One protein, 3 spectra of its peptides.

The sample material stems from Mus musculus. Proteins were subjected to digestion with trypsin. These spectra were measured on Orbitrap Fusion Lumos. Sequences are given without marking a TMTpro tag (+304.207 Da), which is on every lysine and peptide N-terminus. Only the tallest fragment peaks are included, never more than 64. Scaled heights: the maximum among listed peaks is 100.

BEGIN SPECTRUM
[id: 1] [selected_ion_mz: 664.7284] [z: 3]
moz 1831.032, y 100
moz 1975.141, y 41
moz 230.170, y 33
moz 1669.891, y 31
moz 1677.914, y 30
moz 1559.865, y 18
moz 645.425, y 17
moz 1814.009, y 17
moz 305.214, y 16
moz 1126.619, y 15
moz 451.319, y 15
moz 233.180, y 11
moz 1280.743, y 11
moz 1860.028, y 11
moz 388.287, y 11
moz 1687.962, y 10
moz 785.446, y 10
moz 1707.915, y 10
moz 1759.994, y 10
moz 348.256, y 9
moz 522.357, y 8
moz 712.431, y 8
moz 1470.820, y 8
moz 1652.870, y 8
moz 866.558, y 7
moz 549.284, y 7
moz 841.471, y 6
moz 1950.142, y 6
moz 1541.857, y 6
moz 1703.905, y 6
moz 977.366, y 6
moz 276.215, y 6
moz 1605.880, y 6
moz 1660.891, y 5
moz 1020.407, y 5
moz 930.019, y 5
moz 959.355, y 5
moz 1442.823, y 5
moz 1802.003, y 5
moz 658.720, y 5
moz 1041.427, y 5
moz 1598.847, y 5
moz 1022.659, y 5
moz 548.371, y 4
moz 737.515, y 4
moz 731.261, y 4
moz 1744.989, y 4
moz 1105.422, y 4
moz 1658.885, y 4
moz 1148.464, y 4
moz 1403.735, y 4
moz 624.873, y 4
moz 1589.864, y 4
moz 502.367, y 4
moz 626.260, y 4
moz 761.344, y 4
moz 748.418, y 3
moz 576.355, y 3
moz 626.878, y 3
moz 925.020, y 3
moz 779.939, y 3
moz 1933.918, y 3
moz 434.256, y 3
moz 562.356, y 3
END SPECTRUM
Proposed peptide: KEREEW[+3.9949]AK
How sure: 0.90
Fragment assignments:
* 305.21 = tag ion
* 451.32 = y1
* 522.36 = y2
* 576.36 = b4^2
* 658.72 = parent-18^3
* 712.43 = y3
* 737.52 = b1
* 841.47 = y4
* 866.56 = b2
* 1022.66 = b3
* 1126.62 = y6
* 1280.74 = b5
* 1442.82 = a6
* 1470.82 = b6
* 1541.86 = b7

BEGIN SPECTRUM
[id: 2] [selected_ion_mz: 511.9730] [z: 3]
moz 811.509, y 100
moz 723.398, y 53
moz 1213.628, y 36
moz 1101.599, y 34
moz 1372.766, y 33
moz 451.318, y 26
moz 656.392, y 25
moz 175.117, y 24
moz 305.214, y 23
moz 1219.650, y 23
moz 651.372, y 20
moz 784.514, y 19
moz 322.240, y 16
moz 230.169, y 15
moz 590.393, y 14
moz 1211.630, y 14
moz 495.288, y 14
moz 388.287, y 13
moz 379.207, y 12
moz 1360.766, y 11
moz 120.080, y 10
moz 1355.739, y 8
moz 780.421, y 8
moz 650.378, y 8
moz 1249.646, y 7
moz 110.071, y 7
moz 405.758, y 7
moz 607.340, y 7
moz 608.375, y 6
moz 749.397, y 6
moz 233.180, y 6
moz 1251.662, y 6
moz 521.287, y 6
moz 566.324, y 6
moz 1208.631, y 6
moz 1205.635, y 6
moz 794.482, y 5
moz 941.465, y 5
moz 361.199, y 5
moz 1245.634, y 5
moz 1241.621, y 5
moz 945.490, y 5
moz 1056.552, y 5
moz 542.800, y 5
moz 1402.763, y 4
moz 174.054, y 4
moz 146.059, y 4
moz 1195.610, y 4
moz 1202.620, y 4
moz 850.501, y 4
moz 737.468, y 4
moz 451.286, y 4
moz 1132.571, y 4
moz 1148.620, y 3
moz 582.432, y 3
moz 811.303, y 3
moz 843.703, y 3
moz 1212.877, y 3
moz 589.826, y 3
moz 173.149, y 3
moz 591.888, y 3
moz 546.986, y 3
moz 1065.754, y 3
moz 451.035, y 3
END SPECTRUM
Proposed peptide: W[+3.9949]LDGFRK
How sure: 0.90
Fragment assignments:
* 120.08 = imm. F
* 305.21 = tag ion
* 361.20 = GFR internal
* 451.32 = y1
* 495.29 = b1
* 590.39 = y2-17
* 608.38 = b2
* 723.40 = b3
* 737.47 = y3-17
* 780.42 = b4
* 794.48 = y4-17
* 811.51 = y4

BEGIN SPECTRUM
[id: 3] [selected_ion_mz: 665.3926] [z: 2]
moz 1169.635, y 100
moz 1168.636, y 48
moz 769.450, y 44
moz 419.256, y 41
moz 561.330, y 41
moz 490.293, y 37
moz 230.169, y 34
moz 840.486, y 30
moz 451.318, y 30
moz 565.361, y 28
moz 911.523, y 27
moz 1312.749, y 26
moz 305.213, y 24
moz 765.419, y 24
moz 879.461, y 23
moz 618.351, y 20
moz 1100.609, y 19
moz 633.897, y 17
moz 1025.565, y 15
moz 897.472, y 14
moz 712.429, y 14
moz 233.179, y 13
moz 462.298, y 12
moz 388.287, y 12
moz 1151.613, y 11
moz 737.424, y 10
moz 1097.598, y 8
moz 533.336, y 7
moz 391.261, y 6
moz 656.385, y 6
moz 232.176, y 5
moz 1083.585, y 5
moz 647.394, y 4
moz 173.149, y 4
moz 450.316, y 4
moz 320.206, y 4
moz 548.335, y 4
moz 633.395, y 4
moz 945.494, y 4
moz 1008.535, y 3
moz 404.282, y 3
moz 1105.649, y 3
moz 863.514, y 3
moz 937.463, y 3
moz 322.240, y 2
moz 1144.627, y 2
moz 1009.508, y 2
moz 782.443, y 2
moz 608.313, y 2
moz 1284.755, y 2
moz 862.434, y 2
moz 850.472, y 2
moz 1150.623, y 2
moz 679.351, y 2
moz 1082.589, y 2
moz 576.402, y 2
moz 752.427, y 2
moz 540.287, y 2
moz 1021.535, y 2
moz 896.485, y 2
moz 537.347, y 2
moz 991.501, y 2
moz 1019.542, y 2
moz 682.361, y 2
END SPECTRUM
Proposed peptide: NAAGFNK
How sure: 0.99
Fragment assignments:
* 305.21 = tag ion
* 391.26 = a1
* 419.26 = b1
* 451.32 = y1
* 462.30 = a2
* 490.29 = b2
* 533.34 = a3
* 548.34 = y2-17
* 561.33 = b3
* 565.36 = y2
* 618.35 = b4
* 656.39 = parent-18^2
* 712.43 = y3
* 737.42 = a5
* 752.43 = y4-17
* 765.42 = b5
* 769.45 = y4
* 840.49 = y5
* 862.43 = b6-17
* 879.46 = b6
* 911.52 = y6

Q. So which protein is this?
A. Cytochrome b-c1 complex subunit 7 (Uqcrb, Q9D855).

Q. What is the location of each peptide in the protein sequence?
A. WLDGFRK (13-19), NAAGFNK (23-29), KEREEWAK (103-110).

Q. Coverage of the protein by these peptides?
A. Of the 111 residues in the protein, the peptides cover 22, or 20%.